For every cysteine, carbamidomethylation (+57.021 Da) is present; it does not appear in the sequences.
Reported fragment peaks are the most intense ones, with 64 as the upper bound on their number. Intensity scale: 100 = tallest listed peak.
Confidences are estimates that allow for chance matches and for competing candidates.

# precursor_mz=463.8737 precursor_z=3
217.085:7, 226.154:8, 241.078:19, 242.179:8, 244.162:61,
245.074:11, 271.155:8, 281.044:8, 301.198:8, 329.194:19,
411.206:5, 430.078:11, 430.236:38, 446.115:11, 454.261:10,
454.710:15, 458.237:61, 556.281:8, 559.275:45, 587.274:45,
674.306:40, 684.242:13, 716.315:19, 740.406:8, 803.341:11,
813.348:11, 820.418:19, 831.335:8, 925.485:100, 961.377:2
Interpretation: RTAEEEDEADPK
Estimated confidence: 0.99
Formula: C55H88N16O26 | Theoretical neutral mass: 1388.6056 Da | Explained intensity: 62% | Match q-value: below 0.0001
Explained peaks:
- y2, 244.162
- b4, 458.237
- y5, 559.275
- b5, 587.274
- y6, 674.306
- y4, 430.236
- b3, 329.194
- b6, 716.315
- int(ED), 245.074
- y7, 803.341
- b7-H2O, 813.348
- y2-H2O, 226.154
- a3, 301.198
- b7, 831.335
- int(ED-CO), 217.085

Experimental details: Cleaved with trypsin.